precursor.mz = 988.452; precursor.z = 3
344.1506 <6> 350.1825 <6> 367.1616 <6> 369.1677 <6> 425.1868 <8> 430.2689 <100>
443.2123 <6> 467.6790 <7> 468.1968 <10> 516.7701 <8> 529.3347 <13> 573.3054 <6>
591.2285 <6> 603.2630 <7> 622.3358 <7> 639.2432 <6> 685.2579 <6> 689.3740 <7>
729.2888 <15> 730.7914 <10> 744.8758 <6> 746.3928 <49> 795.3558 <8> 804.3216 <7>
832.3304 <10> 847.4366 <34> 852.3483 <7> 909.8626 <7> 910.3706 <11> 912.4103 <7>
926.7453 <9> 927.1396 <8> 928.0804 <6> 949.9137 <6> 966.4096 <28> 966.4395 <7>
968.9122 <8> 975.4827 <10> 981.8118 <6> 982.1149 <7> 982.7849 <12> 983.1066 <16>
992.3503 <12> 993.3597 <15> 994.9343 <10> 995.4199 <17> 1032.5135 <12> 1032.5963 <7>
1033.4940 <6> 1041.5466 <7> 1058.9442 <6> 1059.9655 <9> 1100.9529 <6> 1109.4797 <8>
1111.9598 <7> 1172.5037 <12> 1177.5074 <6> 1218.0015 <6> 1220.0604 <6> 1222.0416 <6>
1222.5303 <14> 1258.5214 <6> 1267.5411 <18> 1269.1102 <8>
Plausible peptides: {"HC[+57.0215]VAGC[+57.0215]FC[+57.0215]PEGTVLDDIGQTGC[+57.0215]VPVSK": "99%"}
Mods: carbamidomethylation on C2, carbamidomethylation on C6, carbamidomethylation on C8 and carbamidomethylation on C22
Chemical formula: C123H195N35O42S4
Theoretical neutral mass: 2962.3082 Da
Backbone bonds with an ion: 15 of 26
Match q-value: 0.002
Protein match: Mucin-5AC (MUC5AC, P98088)
Peptide ends: one end was not made by the enzyme
Residues the ladder does not order: H1-A4, P9-V13, L14-D15, P24-K27
Annotation:
344.1506 <6>[unassigned] 350.1825 <6>[unassigned] 367.1616 <6>[unassigned] 369.1677 <6>[a3] 425.1868 <8>[unassigned] 430.2689 <100>[y4]
443.2123 <6>[int VLDD] 467.6790 <7>[unassigned] 468.1968 <10>[b4] 516.7701 <8>[y10++] 529.3347 <13>[y5] 573.3054 <6>[y11++]
591.2285 <6>[unassigned] 603.2630 <7>[unassigned] 622.3358 <7>[unassigned] 639.2432 <6>[unassigned] 685.2579 <6>[b6] 689.3740 <7>[y6]
729.2888 <15>[b13-H2O++] 730.7914 <10>[unassigned] 744.8758 <6>[y14++] 746.3928 <49>[y7] 795.3558 <8>[unassigned] 804.3216 <7>[unassigned]
832.3304 <10>[b7] 847.4366 <34>[y8] 852.3483 <7>[b15++] 909.8626 <7>[b16++] 910.3706 <11>[b16++ M+1] 912.4103 <7>[unassigned]
926.7453 <9>[unassigned] 927.1396 <8>[unassigned] 928.0804 <6>[unassigned] 949.9137 <6>[unassigned] 966.4096 <28>[b17++] 966.4395 <7>[unassigned]
968.9122 <8>[unassigned] 975.4827 <10>[y9] 981.8118 <6>[unassigned] 982.1149 <7>[unassigned] 982.7849 <12>[p-NH3+++] 983.1066 <16>[unassigned]
992.3503 <12>[b8] 993.3597 <15>[unassigned] 994.9343 <10>[b18++] 995.4199 <17>[unassigned] 1032.5135 <12>[y10] 1032.5963 <7>[unassigned]
1033.4940 <6>[unassigned] 1041.5466 <7>[unassigned] 1058.9442 <6>[b19++] 1059.9655 <9>[unassigned] 1100.9529 <6>[b20-NH3++] 1109.4797 <8>[b20++]
1111.9598 <7>[unassigned] 1172.5037 <12>[unassigned] 1177.5074 <6>[unassigned] 1218.0015 <6>[b22++] 1220.0604 <6>[y22++] 1222.0416 <6>[unassigned]
1222.5303 <14>[unassigned] 1258.5214 <6>[b23-H2O++] 1267.5411 <18>[b23++] 1269.1102 <8>[unassigned]

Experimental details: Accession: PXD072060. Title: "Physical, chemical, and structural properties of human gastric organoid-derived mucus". The study's record names Homo sapiens and Sus scrofa domesticus. Proteins were proteolysed with trypsin. Instrument: Bruker Daltonics timsTOF series.